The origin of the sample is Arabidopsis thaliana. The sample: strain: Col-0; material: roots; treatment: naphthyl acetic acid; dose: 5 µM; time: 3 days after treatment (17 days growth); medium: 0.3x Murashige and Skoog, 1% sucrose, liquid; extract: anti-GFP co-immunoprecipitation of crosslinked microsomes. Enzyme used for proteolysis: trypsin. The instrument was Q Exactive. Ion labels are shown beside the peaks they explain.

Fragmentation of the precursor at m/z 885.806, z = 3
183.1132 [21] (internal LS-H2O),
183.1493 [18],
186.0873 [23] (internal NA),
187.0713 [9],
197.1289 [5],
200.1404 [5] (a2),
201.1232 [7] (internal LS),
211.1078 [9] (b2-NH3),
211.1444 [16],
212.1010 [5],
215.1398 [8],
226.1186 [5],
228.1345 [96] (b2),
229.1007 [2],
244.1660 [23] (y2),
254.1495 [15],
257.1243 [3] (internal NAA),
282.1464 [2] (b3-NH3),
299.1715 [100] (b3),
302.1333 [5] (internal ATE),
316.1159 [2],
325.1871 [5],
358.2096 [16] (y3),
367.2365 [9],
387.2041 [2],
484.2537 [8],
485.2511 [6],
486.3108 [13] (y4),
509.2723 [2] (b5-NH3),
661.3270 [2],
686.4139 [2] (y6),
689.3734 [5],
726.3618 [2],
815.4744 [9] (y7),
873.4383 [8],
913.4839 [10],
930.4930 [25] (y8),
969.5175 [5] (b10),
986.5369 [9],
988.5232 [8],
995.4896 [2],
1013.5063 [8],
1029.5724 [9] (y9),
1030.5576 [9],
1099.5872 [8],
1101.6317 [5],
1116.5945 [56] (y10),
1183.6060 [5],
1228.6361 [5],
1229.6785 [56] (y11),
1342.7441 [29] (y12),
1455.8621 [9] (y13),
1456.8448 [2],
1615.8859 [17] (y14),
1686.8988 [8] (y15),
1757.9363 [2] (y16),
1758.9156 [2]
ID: INAINAATEAAC(cam)LILSVDETVKNPK
ID confidence: 99%
Formula: C114H195N31O39S
Calculated mass: 2654.3949 Da
Share of listed intensity explained: 73%
Protein match: T-complex protein 1 subunit eta (CCT7, Q9SF16)
Position in protein: 506-530
Measured neutral mass: 2654.396 Da